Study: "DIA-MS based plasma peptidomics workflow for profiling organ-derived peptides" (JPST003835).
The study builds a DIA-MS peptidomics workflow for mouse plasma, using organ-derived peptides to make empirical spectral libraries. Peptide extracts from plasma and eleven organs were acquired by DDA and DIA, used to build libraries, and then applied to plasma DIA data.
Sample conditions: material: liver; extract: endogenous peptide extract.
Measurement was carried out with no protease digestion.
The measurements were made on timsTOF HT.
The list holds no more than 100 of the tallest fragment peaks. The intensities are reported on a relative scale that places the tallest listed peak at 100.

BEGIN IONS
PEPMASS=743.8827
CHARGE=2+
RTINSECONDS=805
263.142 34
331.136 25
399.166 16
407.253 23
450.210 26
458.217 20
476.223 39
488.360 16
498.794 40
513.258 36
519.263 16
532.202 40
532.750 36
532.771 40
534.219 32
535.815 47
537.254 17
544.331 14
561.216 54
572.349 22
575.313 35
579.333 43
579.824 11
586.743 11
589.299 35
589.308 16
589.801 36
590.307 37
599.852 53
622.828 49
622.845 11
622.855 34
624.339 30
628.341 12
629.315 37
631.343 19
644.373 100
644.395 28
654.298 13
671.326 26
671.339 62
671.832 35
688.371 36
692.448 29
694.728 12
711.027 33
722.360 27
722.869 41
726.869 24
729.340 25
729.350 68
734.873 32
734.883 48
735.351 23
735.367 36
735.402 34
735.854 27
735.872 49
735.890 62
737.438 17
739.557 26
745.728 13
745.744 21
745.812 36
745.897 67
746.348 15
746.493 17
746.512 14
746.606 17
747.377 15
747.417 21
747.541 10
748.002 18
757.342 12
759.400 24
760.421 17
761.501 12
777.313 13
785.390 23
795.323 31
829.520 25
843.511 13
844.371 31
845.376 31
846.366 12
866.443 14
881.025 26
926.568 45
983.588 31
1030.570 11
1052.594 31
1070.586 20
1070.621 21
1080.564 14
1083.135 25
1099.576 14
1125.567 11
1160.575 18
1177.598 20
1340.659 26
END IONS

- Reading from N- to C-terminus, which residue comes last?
  Lysine, K.

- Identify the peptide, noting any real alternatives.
  [+42.0106]-AESSGSPHRLLYK
Assignment confidence: confident
Alternative assignments: n/a

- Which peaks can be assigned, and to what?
  int(HRL) (407.253), b9++ (476.223), y8-NH3++ (498.794), b10++ (532.750), y9++ (535.815), b6 (561.216), y10++ (579.333), b11++ (589.299), b11++ isotope (589.801), b11++ 2nd isotope (590.307), y11++ (622.845), y5 (692.448), precursor-H2O++ (734.883), precursor-NH3++ (735.367), precursor-NH3++ isotope (735.872), b8-H2O (777.313), b8 (795.323), y6 (829.520), y7 (926.568), y9-H2O (1052.594), y9 (1070.621), b11-NH3 (1160.575), b11 (1177.598), b12 (1340.659)

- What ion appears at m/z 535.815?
  m/z 535.815 is due to y9++, that is, the last 9 residues (GSPHRLLYK), charge 2+.

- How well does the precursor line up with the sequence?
  The error is -4.5 ppm relative to the theoretical m/z of 743.8861.

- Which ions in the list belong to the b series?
  b6, b8, b9, b10, b11 and b12.

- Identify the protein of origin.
  RPA-interacting protein (Rpain, Q9CWY9), residues 2 to 14.